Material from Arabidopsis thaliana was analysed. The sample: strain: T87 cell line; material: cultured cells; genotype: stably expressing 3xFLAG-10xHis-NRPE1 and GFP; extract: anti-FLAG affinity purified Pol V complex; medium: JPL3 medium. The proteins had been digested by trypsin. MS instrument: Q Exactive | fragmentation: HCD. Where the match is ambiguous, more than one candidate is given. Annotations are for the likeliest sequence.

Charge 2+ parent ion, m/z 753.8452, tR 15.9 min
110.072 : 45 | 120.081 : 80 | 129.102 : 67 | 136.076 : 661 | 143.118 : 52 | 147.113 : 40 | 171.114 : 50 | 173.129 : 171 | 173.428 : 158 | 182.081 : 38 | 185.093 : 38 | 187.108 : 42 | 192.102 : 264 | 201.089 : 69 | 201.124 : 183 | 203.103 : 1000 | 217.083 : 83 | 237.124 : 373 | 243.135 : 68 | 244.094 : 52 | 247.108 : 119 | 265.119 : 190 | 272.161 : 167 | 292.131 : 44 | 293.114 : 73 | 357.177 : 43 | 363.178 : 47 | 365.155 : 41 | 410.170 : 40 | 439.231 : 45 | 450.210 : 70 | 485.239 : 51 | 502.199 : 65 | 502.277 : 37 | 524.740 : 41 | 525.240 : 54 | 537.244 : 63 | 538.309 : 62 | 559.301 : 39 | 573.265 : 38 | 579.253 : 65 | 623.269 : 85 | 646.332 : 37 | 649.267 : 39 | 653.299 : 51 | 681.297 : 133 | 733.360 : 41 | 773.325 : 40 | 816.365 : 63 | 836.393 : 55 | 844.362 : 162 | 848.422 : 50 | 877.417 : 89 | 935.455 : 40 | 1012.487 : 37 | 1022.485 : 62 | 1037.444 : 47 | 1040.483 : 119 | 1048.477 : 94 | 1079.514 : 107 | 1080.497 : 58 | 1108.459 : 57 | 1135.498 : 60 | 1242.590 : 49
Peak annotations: 203.10 [y2 +PS] | 848.42 [y9] | 935.46 [y10 +S] | 1022.49 [y11 +S] | 1079.51 [y12 +G] | 1242.59 [y13 +Y] | 265.12 [b2 +YT] | 1037.44 [b10] | 1108.46 [b11 +A] | 185.09 [y2-H2O] | 247.11 [b2-H2O] | 410.17 [b3-H2O] | 237.12 [a2] | 363.18 [int. GPHA] | 502.28 [int. PHAPV] | 110.07 [Imm-H] | 136.08 [Imm-Y]
Proposed peptide: YTYGSSSGPHAPVPS
P(correct): 90%
Modifications: none | Molecular formula: C67H95N17O23 | Monoisotopic mass: 1505.6787 Da | Precursor mass error: -1.9 ppm | Matched intensity: 46% | Cleavages seen: 8 of 14 | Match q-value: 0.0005 | Order not shown by the fragments: Y1-T2, S7-H10, P12-V13, P14-S15